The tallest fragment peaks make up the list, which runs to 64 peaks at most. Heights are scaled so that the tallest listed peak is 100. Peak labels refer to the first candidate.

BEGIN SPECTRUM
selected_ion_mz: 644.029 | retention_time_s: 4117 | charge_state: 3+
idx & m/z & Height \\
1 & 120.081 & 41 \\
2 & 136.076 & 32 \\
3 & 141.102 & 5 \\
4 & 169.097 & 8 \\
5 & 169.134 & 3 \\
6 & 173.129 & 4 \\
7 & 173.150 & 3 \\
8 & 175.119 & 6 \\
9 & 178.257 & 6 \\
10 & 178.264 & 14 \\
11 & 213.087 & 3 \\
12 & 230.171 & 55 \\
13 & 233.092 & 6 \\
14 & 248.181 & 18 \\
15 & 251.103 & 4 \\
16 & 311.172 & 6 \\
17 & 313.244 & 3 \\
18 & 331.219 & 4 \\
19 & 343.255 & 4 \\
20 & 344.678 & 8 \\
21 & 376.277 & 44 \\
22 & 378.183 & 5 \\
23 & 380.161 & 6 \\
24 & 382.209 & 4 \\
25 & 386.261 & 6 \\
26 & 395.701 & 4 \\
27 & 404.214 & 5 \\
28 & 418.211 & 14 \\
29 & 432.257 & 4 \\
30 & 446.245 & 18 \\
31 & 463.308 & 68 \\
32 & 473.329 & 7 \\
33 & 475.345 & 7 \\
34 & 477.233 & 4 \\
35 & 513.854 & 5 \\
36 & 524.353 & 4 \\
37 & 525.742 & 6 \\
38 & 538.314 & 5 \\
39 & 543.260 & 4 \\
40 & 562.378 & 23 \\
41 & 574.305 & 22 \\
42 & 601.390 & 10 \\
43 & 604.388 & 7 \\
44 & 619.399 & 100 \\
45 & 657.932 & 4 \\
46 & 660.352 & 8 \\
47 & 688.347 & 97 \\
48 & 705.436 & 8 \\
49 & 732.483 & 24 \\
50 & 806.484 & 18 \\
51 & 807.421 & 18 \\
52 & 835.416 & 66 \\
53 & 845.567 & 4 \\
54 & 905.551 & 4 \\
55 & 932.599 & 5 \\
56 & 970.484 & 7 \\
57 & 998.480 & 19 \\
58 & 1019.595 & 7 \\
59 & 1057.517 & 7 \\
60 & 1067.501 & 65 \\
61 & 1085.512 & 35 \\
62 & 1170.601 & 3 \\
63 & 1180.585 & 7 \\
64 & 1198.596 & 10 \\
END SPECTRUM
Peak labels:
y1 +K[+229.1629]: 376.277
y2 +S: 463.308
y3 +V: 562.378
y4 +G: 619.399
y5 +L: 732.483
y6 +L: 845.567
y7 +S: 932.599
b1 +[+229.1629]-T: 331.219
b2 +D: 446.245
b3 +Q: 574.305
b4 +N: 688.347
b5 +F: 835.416
b6 +Y: 998.480
b7 +S: 1085.512
b8 +L: 1198.596
y4-H2O: 601.390
b7-H2O: 1067.501
b8-H2O: 1180.585
a4: 660.352
a5: 807.421
a6: 970.484
a7: 1057.517
a8: 1170.601
internal-YS-H2O: 233.092
internal-YS: 251.103
imm(F): 120.081
imm(Y): 136.076
tag ion: 230.171
Hits: {"[+229.1629]-TDQNFYSLLGVSK[+229.1629]": "almost certain"}
PTMs: a TMT 6/10/11-plex tag on the N-terminus and a TMT 6/10/11-plex tag on K13 | Intensity explained: 78% | Precursor neutral mass: 1929.065 Da | Cleavage: one end was not made by the enzyme

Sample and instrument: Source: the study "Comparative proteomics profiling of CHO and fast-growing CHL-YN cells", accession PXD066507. The sample analysed here came from Cricetulus griseus. Cleaved with trypsin. Fragmentation: HCD; instrument: Orbitrap Fusion Lumos.